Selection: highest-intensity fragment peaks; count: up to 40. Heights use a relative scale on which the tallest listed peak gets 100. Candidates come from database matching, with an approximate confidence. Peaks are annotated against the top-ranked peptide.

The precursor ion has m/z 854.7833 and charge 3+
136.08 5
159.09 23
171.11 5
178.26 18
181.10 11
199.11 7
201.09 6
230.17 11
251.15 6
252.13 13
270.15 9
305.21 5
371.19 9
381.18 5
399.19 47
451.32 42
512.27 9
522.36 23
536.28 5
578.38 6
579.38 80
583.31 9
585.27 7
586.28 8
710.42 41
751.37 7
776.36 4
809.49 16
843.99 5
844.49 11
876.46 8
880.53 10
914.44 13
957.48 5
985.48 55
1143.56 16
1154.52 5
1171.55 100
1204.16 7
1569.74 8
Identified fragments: 451.32 [y1 +K[+304.2071]]; 522.36 [y2 +A]; 579.38 [y3 +G]; 710.42 [y4 +M]; 809.49 [y5 +V]; 880.53 [y6 +A]; 251.15 [b2 +HL]; 536.28 [b5 +LGD]; 751.37 [b7 +TN]; 914.44 [b8 +Y]; 985.48 [b9 +A]; 1171.55 [b10 +W]; 586.28 [b10^2]; 1569.74 [b14]; 1154.52 [b10-NH3]; 776.36 [b14-H2O^2]; 957.48 [a9]; 1143.56 [a10]; 171.11 [int(LG)]; 181.10 [int(PT-H2O)]; 199.11 [int(PT)]; 201.09 [int(AE)]; 252.13 [int(PTA-H2O)]; 270.15 [int(PTA)]; 399.19 [int(PTAE)]; 512.27 [int(PTAEI)]; 583.31 [int(PTAEIA)]; 136.08 [immonium Y]; 159.09 [immonium W]; 305.21 [cleaved tag]
Proposed peptide: HLLGDTNYAWPTAEIAVMGAK[+304.2071]
Estimated probability: 0.99
Modifications: a TMTpro tag on K21
Chemical formula: C110[13C]7H181N27[15N]2O33S
Theoretical neutral mass: 2561.3273 Da
Precursor mass error: +0.3 ppm
Species: Mus musculus
Neutral mass: 2561.328 Da

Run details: The analysed material came from Mus musculus. Recorded for this sample: material: heart. Digestion protease: trypsin. Mass spectrometer Orbitrap Fusion Lumos, fragmentation HCD.